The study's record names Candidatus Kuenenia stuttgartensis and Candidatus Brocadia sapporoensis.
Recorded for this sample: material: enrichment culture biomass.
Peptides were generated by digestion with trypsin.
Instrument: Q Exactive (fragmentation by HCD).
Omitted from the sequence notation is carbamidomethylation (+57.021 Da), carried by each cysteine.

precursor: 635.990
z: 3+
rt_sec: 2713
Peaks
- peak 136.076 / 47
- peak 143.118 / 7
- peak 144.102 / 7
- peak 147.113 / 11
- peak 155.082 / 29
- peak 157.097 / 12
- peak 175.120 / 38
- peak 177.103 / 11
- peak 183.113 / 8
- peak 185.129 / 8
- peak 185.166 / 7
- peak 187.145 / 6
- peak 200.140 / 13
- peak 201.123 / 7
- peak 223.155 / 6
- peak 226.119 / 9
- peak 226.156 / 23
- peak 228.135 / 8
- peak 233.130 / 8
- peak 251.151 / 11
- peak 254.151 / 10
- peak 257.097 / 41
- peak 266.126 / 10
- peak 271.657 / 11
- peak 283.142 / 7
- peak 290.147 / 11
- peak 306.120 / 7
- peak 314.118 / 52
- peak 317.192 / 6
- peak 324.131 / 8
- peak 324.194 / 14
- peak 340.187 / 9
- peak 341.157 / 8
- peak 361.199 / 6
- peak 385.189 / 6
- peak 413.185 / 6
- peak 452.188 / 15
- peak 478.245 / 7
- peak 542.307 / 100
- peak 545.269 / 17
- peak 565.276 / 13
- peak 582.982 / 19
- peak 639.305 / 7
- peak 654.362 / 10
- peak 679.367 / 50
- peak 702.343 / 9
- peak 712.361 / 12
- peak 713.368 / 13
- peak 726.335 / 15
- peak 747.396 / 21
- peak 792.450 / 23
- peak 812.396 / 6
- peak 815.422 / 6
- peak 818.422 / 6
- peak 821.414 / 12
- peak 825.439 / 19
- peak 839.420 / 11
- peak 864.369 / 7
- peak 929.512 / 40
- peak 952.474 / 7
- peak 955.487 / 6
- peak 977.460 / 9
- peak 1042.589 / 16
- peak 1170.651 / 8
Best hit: [+27.9949]-MPGVGEHQIHIHPQAAR
Reliability: 85%
Also possible: none in contention
Mods: formylation on the N-terminus; Molecular formula: C82H128N28O23S; Share of listed intensity explained: 62%; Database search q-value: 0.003; Neutral mass: 1904.948 Da; Stretches of unproven order: G5-E6, P13-Q14
Interpreted peaks: 155.08 int. PG; 157.10 int. GV; 175.12 y1; 223.16 int. IH-CO; 226.12 int. PQ; 251.15 int. IH; 254.15 int. PGV; 257.10 b2; 266.13 int. HQ; 271.66 y5(2+); 306.12 int. GEH-H2O; 314.12 b3; 317.19 y3; 324.13 int. GEH; 340.19 y6(2+); 385.19 a4; 413.19 b4; 452.19 int. GEHQ; 542.31 y5; 582.98 y16(3+); 654.36 y11(2+); 679.37 y6; 747.40 y13(2+); 792.45 y7; 825.44 y15(2+); 864.37 b8; 929.51 y8; 977.46 b9; 1042.59 y9; 1170.65 y10